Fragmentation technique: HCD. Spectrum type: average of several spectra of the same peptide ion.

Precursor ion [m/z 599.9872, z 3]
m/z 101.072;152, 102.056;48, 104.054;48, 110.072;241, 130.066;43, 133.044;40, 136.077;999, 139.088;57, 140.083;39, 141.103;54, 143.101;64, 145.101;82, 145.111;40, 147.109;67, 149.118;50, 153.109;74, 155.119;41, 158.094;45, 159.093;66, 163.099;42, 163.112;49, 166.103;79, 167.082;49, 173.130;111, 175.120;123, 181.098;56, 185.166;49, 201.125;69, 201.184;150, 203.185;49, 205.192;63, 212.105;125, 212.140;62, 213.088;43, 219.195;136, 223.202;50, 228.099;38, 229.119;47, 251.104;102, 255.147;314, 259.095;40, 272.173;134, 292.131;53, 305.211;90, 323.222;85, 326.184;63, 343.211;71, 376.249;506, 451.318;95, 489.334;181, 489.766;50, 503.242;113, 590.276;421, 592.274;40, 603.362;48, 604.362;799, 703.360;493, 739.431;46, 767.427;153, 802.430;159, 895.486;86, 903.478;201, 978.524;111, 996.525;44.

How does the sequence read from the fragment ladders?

Charge 3+ and m/z 599.9872 put the neutral mass of the precursor at 1796.940 Da.

The y-ion series, read from the C-terminus, with a start of 19.018 (water plus a proton):
y1 175.120: +156.102 = R
y2 272.173: +97.053 = P
y3 343.211: +71.038 = A
y ion 503.242: +160.031 = a gap that fits C + G (order open)
y ion 590.276: +87.034 = S
y ion 703.360: +113.084 = L/I
y ion 802.430: +99.070 = V
y ion 903.478: +101.048 = T
What is left from the last y ion to MH+: 894.47 = a gap, not read here

b ladder, starting at 1.007 for a proton, read from the N-terminus:
b1 376.249: +375.242 = A with the terminal +304.21
b2 489.334: +113.085 = L/I
b3 604.362: +115.028 = D
b4 767.427: +163.065 = Y
b5 895.486: +128.059 = Q
b6 996.525: +101.039 = T

Sequence with mass gaps: [+304.2054]-ALDYQTVLS[gap 160.031]APR. Read L as L or I.

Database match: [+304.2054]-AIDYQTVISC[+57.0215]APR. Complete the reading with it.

160.031 = C[+57.0215] (calculated 160.031)
Whole peptide: calculated 1796.940 Da, measured 1796.940.

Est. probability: 99%
Assignments: 175.120 [y1] | 272.173 [y2] | 343.211 [y3] | 503.242 [y4] | 590.276 [y5] | 703.360 [y6] | 802.430 [y7] | 903.478 [y8] | 376.249 [b1] | 489.334 [b2] | 604.362 [b3] | 767.427 [b4] | 895.486 [b5] | 996.525 [b6] | 158.094 [y1-NH3] | 255.147 [y2-NH3] | 326.184 [y3-NH3] | 978.524 [b6-H2O] | 739.431 [a4] | 173.130 [internal TV-CO] | 201.125 [internal TV] | 229.119 [internal ID] | 292.131 [internal YQ] | 101.072 [Q immonium] | 133.044 [C(cam) immonium] | 136.077 [Y immonium] | 305.211 [tag ion]